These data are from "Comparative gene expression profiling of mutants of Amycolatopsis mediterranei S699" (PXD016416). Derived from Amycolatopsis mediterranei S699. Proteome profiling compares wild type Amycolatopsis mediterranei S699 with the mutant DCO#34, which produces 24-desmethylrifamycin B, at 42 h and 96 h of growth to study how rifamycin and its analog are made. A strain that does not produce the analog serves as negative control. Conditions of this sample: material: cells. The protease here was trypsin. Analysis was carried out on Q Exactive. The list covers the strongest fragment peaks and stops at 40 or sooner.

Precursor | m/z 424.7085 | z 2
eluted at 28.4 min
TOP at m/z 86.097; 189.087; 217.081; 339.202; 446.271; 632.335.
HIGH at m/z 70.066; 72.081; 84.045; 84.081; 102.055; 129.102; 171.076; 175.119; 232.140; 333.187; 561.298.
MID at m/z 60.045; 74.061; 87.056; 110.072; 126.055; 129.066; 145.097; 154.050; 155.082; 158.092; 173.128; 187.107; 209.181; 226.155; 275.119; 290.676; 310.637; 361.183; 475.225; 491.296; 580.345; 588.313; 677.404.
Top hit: SEADLTGR - very strong
Modifications: none | Elemental formula: C33H57N11O15 | Calculated monoisotopic mass: 847.4036 Da | Explained intensity: 57% | Organism: Amycolatopsis mediterranei | Neutral mass: 847.402 Da | Residues whose order the peaks leave open: S1-E2
Fragment ions:
60.045  a1
74.061  imm. T
84.045  imm. E-H2O
86.097  imm. L/I
102.055  imm. E
158.092  y1-NH3
175.119  y1
189.087  a2
217.081  b2
232.140  y2
333.187  y3
446.271  y4
561.298  y5
632.335  y6